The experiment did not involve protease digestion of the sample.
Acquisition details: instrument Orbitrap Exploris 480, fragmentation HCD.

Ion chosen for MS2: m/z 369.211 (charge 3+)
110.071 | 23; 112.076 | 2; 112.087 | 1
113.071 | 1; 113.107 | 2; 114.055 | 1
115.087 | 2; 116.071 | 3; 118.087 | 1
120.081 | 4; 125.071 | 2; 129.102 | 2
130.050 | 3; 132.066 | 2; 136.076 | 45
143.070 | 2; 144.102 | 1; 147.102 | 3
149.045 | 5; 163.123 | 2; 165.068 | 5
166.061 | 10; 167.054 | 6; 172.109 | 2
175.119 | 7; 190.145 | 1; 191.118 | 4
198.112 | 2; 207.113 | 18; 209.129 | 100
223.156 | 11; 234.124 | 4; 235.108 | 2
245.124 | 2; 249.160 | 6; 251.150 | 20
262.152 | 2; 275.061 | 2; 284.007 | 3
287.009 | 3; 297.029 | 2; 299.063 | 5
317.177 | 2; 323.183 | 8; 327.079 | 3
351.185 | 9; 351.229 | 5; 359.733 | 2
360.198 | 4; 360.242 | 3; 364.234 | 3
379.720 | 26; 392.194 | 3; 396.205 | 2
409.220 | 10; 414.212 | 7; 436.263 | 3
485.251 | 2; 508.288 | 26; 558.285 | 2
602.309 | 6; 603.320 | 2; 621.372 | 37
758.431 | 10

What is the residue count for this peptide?
9 residues long.

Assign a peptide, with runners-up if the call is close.
AYIHIVFSR
Est. probability: 99%

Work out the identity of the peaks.
175.119 y1; 262.152 y2; 409.220 y3; 508.288 y4; 621.372 y5; 758.431 y6; 379.720 y6++; 436.263 y7++; 235.108 b2; 485.251 b4; 245.124 y2-NH3; 392.194 y3-NH3; 234.124 b4-H2O++; 207.113 a2; 223.156 internal IH-CO; 251.150 internal IH; 364.234 internal IHI; 414.212 internal YIH; 110.071 Imm-H; 112.087 Imm-R-NH3; 120.081 Imm-F; 136.076 Imm-Y